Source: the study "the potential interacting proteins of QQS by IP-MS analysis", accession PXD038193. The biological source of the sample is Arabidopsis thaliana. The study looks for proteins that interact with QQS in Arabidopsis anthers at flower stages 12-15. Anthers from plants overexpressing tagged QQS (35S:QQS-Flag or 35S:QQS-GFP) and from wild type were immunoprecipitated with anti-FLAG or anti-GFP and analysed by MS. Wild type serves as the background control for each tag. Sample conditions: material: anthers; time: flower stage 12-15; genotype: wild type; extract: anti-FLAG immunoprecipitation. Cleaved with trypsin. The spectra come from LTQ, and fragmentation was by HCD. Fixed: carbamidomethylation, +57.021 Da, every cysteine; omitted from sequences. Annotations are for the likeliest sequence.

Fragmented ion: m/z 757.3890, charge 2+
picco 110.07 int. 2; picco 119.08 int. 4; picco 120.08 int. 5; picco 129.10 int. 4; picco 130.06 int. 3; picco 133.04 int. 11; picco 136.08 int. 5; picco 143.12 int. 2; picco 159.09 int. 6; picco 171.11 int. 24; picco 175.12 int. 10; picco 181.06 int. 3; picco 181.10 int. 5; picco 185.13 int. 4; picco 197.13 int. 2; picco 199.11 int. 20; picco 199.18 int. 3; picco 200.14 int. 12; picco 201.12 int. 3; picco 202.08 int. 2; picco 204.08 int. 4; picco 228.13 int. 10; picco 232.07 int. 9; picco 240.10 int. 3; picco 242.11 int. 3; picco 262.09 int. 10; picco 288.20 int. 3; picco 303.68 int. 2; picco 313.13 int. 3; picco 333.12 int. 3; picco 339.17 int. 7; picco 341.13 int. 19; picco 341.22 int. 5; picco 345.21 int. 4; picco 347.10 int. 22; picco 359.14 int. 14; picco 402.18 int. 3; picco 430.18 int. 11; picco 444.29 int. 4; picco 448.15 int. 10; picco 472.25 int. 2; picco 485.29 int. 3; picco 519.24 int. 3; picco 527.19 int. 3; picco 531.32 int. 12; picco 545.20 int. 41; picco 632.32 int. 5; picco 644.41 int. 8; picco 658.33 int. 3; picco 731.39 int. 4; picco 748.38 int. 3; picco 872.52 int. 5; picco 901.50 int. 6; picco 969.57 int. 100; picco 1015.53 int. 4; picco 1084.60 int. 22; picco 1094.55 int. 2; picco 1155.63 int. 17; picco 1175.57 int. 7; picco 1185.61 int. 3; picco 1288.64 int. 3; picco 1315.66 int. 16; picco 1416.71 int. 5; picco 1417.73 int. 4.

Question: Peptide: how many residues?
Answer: 14 amino acid residues.

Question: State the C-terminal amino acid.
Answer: R = arginine.

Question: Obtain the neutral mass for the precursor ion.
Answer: (m/z − 1.00728) × 2 = 1512.763 Da.

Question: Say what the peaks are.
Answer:
imm(C(cam)): 133.04
a2: 171.11
y1: 175.12
b2-H2O: 181.10
b2: 199.11
int. LS: 201.12
int. CA-CO: 204.08
int. CA: 232.07
int. TC: 262.09
y2: 288.20
int. TCA: 333.12
b3-H2O: 341.13
int. CAD: 347.10
b3: 359.14
a4: 402.18
b4: 430.18
y4: 444.29
int. TCAD: 448.15
y9^2: 485.29
b5-H2O: 527.19
y5: 531.32
b5: 545.20
y6: 644.41
y12^2: 658.33
precursor-H2O^2: 748.38
y8: 872.52
y9: 969.57
y10: 1084.60
y11: 1155.63
y12: 1315.66
y13: 1416.71

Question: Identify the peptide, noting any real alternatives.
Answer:
1) PTCADPDLLSGVIR: 99%

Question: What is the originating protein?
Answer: Beta-D-xylosidase 3 (BXL3, Q9LXD6), residues 273 to 286; it is shared, with other genes numbering 6.

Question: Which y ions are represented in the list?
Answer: y1, y2, y4, y5, y6, y8, y9, y10, y11, y12 and y13.

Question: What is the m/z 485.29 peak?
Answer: You are looking at y9^2 at m/z 485.29, which corresponds to the last 9 residues (PDLLSGVIR), charge 2+.